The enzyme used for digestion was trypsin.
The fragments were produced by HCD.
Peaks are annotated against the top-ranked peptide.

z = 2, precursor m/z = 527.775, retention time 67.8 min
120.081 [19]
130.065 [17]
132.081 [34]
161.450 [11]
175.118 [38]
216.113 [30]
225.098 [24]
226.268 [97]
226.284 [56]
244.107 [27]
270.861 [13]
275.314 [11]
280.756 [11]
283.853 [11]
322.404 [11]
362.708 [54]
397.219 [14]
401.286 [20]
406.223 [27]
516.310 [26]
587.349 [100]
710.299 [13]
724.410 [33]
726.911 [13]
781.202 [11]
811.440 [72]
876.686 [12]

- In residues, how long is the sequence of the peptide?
  Its length is 9 residues.

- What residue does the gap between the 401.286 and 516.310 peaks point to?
  Here the gap is 115.024, a match for aspartate (D) with its residue mass of 115.027.

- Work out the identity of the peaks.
  175.12 [y1], 401.29 [y3], 516.31 [y4], 587.35 [y5], 724.41 [y6], 362.71 [y6 2+], 811.44 [y7], 406.22 [y7 2+], 244.11 [b2], 397.22 [y7-H2O 2+], 216.11 [a2], 225.10 [int(SH)]

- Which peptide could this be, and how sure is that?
  GWSHADLLR, probability 99%

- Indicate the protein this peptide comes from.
  TROVE domain-containing protein (CHLRE_17g726850v5, A0A2K3CQP7, Chlamydomonas reinhardtii), residues 265 to 273 (shared; other genes: 2).